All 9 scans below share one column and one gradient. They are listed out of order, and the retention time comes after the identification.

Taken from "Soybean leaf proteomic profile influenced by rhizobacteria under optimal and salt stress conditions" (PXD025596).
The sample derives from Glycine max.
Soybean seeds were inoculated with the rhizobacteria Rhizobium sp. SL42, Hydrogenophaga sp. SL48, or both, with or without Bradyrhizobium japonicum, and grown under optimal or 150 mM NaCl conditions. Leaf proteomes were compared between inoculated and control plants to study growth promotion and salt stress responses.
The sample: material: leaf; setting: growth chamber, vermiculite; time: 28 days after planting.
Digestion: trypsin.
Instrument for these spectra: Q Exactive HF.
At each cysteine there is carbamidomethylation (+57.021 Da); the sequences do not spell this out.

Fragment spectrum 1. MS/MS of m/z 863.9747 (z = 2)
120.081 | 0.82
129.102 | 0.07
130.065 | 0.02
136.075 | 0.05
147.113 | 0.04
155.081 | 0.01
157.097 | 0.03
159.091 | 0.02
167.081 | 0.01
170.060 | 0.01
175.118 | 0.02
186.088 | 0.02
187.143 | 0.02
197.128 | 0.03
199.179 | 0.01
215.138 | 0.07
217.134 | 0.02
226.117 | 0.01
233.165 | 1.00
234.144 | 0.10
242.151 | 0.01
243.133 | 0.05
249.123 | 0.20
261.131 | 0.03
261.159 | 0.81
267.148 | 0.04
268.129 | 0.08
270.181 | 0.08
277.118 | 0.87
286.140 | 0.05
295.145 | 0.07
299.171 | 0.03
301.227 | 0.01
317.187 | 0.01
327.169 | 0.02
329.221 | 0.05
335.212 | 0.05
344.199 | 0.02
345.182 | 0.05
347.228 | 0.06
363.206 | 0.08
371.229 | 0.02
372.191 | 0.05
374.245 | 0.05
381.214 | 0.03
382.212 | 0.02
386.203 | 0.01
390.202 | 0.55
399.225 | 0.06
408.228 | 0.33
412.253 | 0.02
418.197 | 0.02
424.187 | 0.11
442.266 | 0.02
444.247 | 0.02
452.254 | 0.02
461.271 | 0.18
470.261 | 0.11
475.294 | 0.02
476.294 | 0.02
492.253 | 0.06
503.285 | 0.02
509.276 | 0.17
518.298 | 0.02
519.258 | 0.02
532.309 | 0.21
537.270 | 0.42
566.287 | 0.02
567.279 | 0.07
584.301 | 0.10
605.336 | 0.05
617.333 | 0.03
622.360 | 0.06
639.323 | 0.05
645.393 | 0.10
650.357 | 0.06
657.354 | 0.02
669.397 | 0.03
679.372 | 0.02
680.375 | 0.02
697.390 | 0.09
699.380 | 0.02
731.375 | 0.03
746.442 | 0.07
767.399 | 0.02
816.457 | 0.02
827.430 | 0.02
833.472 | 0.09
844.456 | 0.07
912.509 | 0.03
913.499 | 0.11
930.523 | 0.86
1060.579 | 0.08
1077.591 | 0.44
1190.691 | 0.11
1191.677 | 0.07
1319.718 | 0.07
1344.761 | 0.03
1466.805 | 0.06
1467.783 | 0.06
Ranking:
#1 FIFEIFPSTLANLSK - 0.99
Peak assignments:
  120.081 immonium F
  129.102 y1-H2O
  147.113 y1
  186.088 int. AN
  187.143 int. TL-CO
  197.128 int. TL-H2O
  215.138 int. TL
  233.165 a2
  234.144 y2
  243.133 int. EI
  249.123 int. FE-CO
  261.159 b2
  268.129 int. PST-H2O
  277.118 int. FE
  286.140 int. PST
  299.171 int. LAN
  329.221 y3-H2O
  347.228 y3
  372.191 int. IFE-H2O
  386.203 int. ANLS
  390.202 int. IFE
  399.225 int. PSTL
  408.228 b3
  412.253 int. LANL
  444.247 y4-NH3
  461.271 y4
  470.261 int. PSTLA
  503.285 int. IFEI
  509.276 a4
  519.258 b4-H2O
  532.309 y5
  537.270 b4
  584.301 int. PSTLAN
  622.360 a5
  645.393 y6
  650.357 b5
  746.442 y7
  833.472 y8
  912.509 y9-H2O
  913.499 y9-NH3
  930.523 y9
  1077.591 y10
  1319.718 y12
Recorded at 136.7 min

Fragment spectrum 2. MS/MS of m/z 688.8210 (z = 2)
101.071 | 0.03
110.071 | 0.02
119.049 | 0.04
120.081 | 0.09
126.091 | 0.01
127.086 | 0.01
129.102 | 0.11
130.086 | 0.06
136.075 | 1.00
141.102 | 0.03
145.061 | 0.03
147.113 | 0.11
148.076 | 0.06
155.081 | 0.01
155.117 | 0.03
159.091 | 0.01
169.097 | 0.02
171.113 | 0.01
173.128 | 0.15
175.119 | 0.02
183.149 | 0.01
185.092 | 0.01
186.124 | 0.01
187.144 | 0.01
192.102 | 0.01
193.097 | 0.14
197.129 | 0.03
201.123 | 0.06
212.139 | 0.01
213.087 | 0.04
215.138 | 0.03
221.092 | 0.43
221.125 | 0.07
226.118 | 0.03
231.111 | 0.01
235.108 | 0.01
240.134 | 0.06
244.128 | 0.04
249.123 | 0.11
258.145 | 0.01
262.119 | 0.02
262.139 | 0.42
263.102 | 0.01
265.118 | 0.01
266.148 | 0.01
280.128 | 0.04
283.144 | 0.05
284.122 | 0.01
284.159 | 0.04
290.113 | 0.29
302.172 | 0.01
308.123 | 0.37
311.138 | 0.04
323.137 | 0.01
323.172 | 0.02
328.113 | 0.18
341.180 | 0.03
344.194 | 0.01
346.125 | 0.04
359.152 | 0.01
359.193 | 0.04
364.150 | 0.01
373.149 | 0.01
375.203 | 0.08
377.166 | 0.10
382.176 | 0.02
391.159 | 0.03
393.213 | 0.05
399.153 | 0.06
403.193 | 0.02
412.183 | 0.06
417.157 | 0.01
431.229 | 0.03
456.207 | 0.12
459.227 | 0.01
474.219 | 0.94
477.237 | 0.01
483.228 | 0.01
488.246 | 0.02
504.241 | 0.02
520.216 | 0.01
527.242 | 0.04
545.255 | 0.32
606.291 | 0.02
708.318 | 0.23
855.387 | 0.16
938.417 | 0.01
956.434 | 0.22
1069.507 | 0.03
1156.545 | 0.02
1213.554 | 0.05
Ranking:
#1 YGSLTFYAPDDK - 0.99
Peak assignments:
  120.081 immonium F
  129.102 y1-H2O
  130.086 y1-NH3
  136.075 immonium Y
  141.102 int. AP-CO
  145.061 int. GS
  147.113 y1
  169.097 int. AP
  173.128 int. SL-CO
  185.092 int. PD-CO
  187.144 int. LT-CO
  193.097 a2
  197.129 int. LT-H2O
  201.123 int. SL
  213.087 int. PD
  215.138 int. LT
  221.092 b2
  231.111 int. TF-H2O
  235.108 int. YA
  240.134 int. GSL-H2O
  244.128 y2-H2O
  249.123 int. TF
  258.145 int. GSL
  262.139 y2
  280.128 a3
  283.144 int. FY-CO
  284.122 int. APD
  284.159 int. SLT-H2O
  290.113 b3-H2O
  302.172 int. SLT
  308.123 b3
  311.138 int. FY
  328.113 int. PDD
  359.152 y3-H2O
  359.193 int. GSLT
  377.166 y3
  382.176 int. FYA
  399.153 int. APDD
  403.193 b4-H2O
  412.183 int. TFY
  456.207 y4-H2O
  474.219 y4
  504.241 b5-H2O
  527.242 y5-H2O
  545.255 y5
  708.318 y6
  855.387 y7
  938.417 y8-H2O
  956.434 y8
  1156.545 y10
Recorded at 87.2 min

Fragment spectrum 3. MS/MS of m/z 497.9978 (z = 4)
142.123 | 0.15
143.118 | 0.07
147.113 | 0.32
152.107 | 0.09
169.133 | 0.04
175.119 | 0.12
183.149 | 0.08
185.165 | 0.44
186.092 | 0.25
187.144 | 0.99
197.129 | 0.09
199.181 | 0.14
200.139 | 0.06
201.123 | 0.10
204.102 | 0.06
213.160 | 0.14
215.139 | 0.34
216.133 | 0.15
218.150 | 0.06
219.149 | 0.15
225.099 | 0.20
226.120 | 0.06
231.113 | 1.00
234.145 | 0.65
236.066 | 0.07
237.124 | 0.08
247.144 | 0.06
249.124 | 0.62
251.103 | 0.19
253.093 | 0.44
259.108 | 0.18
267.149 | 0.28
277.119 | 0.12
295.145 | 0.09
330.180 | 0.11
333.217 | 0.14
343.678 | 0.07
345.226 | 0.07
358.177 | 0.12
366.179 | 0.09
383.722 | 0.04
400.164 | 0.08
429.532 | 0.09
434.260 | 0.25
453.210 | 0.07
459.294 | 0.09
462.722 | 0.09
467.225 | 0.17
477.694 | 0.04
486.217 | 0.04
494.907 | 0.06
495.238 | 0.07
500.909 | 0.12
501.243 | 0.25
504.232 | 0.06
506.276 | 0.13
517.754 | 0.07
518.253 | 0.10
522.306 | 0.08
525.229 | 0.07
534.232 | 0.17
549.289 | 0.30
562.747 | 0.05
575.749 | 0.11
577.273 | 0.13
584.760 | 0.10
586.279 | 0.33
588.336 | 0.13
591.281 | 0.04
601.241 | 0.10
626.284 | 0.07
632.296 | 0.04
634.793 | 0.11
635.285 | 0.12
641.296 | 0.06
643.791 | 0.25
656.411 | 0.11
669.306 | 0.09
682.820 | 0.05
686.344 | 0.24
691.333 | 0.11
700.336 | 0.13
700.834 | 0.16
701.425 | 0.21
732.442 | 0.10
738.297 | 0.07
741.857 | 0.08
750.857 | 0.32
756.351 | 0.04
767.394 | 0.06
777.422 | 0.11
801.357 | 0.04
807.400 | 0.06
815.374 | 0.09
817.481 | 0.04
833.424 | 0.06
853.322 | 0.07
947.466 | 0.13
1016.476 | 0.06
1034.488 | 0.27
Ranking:
#1 EFVLTLDHSNFHDTVSK - 0.99
Peak assignments:
  147.113 y1
  216.133 y2-H2O
  234.145 y2
  249.124 a2
  259.108 b2-H2O
  277.119 b2
  333.217 y3
  343.678 y6 2+
  358.177 b3-H2O
  366.179 int. LDH
  400.164 int. FHD
  429.532 y11 3+
  434.260 y4
  453.210 int. LDHS
  467.225 y12 3+
  500.909 y13 3+
  517.754 y9 2+
  549.289 y5
  577.273 y10-H2O 2+
  586.279 y10 2+
  634.793 y11-H2O 2+
  635.285 y11-NH3 2+
  643.791 y11 2+
  686.344 y6
  691.333 y12-H2O 2+
  700.336 y12 2+
  700.834 y12 2+ 13C
  741.857 y13-H2O 2+
  750.857 y13 2+
  807.400 y14 2+
  833.424 y7
  947.466 y8
  1016.476 y9-H2O
  1034.488 y9
Recorded at 92.9 min

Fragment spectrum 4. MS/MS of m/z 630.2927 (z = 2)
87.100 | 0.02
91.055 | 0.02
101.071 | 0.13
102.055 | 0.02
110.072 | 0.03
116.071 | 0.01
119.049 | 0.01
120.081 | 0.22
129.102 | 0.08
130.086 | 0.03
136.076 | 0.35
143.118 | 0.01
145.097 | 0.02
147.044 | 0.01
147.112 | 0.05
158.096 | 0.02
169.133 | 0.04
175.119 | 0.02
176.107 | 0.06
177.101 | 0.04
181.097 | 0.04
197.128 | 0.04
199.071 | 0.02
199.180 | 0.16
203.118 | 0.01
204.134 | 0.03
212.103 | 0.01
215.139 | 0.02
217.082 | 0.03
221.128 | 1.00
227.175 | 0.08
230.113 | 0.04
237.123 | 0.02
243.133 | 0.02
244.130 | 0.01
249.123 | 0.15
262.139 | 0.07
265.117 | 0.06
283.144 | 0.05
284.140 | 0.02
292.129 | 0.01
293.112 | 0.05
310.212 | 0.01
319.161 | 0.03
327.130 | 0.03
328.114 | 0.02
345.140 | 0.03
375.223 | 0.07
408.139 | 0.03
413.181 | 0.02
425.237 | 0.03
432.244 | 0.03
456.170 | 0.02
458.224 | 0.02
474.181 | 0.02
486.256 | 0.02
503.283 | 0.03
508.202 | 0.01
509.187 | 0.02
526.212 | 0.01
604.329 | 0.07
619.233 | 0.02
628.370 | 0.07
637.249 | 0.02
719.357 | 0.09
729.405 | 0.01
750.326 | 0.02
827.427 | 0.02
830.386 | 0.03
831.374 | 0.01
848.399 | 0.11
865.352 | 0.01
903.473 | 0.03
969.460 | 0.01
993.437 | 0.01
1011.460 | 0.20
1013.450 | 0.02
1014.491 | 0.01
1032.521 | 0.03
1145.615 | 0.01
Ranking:
#1 TFYEDTQLDK - 0.99
Peak assignments:
  101.071 immonium Q
  102.055 immonium E
  120.081 immonium F
  129.102 y1-H2O
  130.086 y1-NH3
  136.076 immonium Y
  147.112 y1
  199.071 int. DT-H2O
  212.103 int. TQ-H2O
  217.082 int. DT
  221.128 a2
  230.113 int. TQ
  244.130 y2-H2O
  249.123 b2
  262.139 y2
  265.117 int. YE-CO
  293.112 int. YE
  327.130 int. DTQ-H2O
  345.140 int. DTQ
  375.223 y3
  408.139 int. YED
  458.224 int. DTQL
  474.181 int. EDTQ
  486.256 y4-NH3
  503.283 y4
  509.187 int. YEDT
  604.329 y5
  719.357 y6
  830.386 y7-H2O
  831.374 y7-NH3
  848.399 y7
  1011.460 y8
Recorded at 67.9 min

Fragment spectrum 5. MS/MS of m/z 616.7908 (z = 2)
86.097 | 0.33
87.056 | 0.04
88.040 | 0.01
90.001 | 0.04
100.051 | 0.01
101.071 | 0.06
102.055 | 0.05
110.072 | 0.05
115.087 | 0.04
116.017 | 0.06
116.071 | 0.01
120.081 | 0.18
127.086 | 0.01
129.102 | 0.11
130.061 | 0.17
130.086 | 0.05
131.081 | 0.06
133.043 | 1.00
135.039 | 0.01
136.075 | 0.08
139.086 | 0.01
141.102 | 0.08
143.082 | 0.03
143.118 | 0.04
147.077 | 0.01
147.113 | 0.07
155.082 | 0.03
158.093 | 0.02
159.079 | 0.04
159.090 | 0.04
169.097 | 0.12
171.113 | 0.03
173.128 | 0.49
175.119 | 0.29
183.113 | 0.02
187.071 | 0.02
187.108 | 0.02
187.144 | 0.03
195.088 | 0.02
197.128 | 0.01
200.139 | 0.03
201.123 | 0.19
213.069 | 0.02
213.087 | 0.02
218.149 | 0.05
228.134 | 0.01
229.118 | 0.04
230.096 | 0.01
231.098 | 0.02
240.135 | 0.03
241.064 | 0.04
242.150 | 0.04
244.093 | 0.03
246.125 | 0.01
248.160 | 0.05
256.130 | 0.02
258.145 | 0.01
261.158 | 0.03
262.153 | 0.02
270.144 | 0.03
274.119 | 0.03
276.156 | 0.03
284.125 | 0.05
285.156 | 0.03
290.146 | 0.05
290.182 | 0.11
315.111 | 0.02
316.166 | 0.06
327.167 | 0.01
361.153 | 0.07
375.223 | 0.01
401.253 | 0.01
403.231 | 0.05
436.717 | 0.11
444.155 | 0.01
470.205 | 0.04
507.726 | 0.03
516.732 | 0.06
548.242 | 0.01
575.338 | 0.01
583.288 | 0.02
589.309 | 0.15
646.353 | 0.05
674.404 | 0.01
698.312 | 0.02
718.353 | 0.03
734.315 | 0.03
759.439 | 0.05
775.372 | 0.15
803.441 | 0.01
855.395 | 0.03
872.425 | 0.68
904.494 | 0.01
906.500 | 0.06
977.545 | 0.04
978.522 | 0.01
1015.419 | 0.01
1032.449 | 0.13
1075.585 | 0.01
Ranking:
#1 SLCPGEWIDR - 0.98
Peak assignments:
  86.097 immonium L/I
  88.040 immonium D
  102.055 immonium E
  127.086 int. PG-CO
  133.043 immonium C(cam)
  155.082 int. PG
  158.093 y1-NH3
  159.090 immonium W
  173.128 a2
  175.119 y1
  183.113 b2-H2O
  187.071 int. GE
  201.123 b2
  229.118 int. ID
  246.125 int. LC-CO
  274.119 int. LC
  284.125 int. PGE
  290.146 y2
  315.111 int. CPG
  361.153 b3
  403.231 y3
  436.717 y7 2+
  444.155 int. CPGE
  470.205 int. PGEW
  507.726 y8-H2O 2+
  516.732 y8 2+
  583.288 int. PGEWI
  589.309 y4
  698.312 int. PGEWID
  718.353 y5
  775.372 y6
  855.395 y7-NH3
  872.425 y7
  1032.449 y8
Recorded at 90.9 min

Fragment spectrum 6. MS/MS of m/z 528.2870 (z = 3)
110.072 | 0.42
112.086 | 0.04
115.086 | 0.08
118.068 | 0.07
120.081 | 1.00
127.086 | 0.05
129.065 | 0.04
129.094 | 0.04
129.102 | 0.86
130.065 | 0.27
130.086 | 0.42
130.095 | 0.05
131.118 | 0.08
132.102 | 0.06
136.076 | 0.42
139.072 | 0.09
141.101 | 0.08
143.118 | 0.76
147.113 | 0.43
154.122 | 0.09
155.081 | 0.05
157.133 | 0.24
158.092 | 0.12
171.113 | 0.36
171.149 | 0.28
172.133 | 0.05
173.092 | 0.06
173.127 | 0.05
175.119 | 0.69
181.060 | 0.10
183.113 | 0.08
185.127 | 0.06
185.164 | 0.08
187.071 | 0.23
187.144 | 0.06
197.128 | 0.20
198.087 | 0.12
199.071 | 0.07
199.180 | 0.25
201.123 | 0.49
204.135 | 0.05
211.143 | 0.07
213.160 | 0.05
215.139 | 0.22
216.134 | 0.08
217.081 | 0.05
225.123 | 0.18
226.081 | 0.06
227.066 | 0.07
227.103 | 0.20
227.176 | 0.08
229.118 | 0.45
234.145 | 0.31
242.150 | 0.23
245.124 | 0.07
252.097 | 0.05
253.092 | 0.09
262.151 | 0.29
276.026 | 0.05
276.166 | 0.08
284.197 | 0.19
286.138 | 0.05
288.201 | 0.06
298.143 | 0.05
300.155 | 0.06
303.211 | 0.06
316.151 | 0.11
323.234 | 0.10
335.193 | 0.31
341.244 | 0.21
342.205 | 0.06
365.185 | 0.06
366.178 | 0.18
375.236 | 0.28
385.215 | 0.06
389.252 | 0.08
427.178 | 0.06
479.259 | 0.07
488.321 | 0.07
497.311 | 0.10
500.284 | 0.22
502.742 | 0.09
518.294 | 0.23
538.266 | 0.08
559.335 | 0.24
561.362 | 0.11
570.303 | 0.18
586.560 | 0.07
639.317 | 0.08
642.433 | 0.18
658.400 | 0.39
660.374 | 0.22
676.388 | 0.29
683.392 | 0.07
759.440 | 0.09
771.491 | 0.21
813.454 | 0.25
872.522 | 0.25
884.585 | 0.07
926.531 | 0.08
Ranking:
#1 QDALQTLHDLITSK - 0.99
Peak assignments:
  110.072 immonium H
  129.102 y1-H2O
  130.086 y1-NH3
  147.113 y1
  216.134 y2-H2O
  226.081 b2-H2O
  227.066 b2-NH3
  234.145 y2
  335.193 y3
  502.742 b9-H2O 2+
  538.266 b5-H2O
  561.362 y5
  639.317 b6-H2O
  676.388 y6
  813.454 y7
  926.531 y8
Recorded at 116.6 min

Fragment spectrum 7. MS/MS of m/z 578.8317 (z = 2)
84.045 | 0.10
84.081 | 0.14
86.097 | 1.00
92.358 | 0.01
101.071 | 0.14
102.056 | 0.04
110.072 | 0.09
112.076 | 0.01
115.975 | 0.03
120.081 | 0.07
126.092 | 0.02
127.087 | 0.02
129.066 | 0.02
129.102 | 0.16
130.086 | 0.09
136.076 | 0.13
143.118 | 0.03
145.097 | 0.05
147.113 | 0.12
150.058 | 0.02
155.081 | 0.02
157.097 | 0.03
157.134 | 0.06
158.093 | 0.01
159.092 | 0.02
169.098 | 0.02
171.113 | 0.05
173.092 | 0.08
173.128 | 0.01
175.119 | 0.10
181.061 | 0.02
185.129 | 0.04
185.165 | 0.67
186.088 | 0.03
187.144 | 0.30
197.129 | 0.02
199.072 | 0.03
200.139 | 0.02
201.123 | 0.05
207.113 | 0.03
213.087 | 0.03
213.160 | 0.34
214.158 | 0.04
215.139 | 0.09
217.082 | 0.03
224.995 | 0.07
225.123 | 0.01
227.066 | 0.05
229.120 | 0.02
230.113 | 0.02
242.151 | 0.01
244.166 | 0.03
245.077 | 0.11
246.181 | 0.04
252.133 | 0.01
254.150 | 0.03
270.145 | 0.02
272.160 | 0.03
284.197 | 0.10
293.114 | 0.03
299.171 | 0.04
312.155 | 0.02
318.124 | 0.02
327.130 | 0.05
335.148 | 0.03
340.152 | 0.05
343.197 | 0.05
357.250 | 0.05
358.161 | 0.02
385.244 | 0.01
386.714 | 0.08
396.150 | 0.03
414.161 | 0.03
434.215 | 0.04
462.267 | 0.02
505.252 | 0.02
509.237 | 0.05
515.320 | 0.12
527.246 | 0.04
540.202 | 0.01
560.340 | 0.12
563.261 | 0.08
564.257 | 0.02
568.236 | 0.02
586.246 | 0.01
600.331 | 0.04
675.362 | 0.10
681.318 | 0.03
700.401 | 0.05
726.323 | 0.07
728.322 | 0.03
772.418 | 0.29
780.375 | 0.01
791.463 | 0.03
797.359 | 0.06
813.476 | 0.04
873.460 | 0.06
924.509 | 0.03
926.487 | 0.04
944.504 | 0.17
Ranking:
#1 LVATPDGGSIVK - 0.99
Peak assignments:
  84.081 immonium K-NH3
  86.097 immonium L/I
  129.102 y1-H2O
  130.086 y1-NH3
  143.118 int. VA-CO
  145.097 int. AT-CO
  147.113 y1
  155.081 int. AT-H2O
  171.113 int. VA
  173.092 int. AT
  173.128 int. SI-CO
  185.165 a2
  201.123 int. SI
  213.087 int. PD
  213.160 b2
  246.181 y2
  252.133 int. ATP-H2O
  270.145 int. ATP
  272.160 y6-NH3 2+
  284.197 b3
  327.130 int. PDGG
  357.250 a4
  385.244 b4
  386.714 y8 2+
  414.161 int. PDGGS
  527.246 int. PDGGSI
  560.340 y6
  675.362 y7
  772.418 y8
  873.460 y9
  926.487 y10-H2O
  944.504 y10
Recorded at 65.3 min

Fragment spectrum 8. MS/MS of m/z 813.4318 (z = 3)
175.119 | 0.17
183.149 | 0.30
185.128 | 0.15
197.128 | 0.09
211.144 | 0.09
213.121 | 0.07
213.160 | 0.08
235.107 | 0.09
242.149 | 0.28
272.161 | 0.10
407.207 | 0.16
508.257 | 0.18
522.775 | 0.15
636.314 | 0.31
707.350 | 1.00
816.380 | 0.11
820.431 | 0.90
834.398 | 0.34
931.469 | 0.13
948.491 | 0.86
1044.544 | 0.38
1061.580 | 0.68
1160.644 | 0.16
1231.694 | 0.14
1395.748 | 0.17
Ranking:
#1 LASYGVENPIYAVIQLAQTTMR - 0.99
Peak assignments:
  175.119 y1
  183.149 int. PI-CO
  185.128 b2
  211.144 int. PI
  213.160 int. VI
  235.107 int. YA
  242.149 int. IQ
  272.161 b3
  407.207 y3
  508.257 y4
  522.775 y9-NH3 2+
  636.314 y5
  707.350 y6
  816.380 b8-H2O
  820.431 y7
  834.398 b8
  931.469 b9
  948.491 y8
  1044.544 b10
  1061.580 y9
  1160.644 y10
  1231.694 y11
Recorded at 159.2 min

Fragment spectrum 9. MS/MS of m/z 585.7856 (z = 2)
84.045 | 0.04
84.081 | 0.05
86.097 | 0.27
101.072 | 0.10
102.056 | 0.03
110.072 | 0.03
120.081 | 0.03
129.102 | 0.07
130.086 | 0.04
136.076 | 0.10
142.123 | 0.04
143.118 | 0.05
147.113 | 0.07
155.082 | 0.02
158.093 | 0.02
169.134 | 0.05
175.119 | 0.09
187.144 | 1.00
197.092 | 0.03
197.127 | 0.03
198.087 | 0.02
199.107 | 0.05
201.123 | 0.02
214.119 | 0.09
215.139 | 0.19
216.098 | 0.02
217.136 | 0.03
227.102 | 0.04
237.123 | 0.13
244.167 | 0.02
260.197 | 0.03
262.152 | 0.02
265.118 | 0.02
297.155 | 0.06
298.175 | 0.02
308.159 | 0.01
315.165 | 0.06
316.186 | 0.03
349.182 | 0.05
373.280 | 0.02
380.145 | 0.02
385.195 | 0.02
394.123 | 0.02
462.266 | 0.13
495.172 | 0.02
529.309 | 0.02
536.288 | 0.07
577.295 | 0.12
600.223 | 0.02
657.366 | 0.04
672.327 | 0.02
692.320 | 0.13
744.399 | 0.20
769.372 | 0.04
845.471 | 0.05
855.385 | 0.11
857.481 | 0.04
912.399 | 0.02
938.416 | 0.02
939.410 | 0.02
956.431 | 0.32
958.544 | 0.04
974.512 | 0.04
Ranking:
#1 TITYDDLSSR - 0.99
Peak assignments:
  86.097 immonium L/I
  136.076 immonium Y
  158.093 y1-NH3
  175.119 y1
  187.144 a2
  197.127 b2-H2O
  201.123 int. LS
  215.139 b2
  237.123 int. TY-CO
  262.152 y2
  265.118 int. TY
  298.175 b3-H2O
  316.186 b3
  349.182 y3
  380.145 int. TYD
  394.123 int. YDD
  462.266 y4
  495.172 int. TYDD
  577.295 y5
  692.320 y6
  855.385 y7
  938.416 y8-H2O
  939.410 y8-NH3
  956.431 y8
Recorded at 65.3 min